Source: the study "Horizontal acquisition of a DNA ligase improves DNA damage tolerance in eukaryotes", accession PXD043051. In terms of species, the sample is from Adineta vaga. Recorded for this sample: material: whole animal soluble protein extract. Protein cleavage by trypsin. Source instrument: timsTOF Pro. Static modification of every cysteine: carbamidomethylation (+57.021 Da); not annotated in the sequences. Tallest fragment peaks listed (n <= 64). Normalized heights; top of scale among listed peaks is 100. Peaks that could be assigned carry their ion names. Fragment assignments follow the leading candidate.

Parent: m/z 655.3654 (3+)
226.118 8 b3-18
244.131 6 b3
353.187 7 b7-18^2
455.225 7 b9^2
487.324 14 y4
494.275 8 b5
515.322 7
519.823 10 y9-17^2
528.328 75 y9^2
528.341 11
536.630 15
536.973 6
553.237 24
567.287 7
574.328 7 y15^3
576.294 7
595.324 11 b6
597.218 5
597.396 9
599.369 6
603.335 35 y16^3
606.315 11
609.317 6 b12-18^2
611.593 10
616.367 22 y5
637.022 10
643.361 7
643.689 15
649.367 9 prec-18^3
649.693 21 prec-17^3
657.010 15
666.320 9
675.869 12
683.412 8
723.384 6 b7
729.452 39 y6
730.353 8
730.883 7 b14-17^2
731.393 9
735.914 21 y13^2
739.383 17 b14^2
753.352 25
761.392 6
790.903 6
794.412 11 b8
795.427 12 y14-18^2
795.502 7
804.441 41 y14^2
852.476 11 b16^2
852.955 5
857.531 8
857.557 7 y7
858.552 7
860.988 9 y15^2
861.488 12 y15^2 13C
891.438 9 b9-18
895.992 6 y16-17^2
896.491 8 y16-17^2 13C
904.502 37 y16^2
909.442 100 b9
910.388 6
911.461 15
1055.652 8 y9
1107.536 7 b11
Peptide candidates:
1. GVSIHTQADPTKLELLNK, very high
Modifications: none; Elemental formula: C86H146N24O28; Precursor error: +0.3 ppm; Share of listed intensity explained: 67%; Cleavages seen: 13 of 17; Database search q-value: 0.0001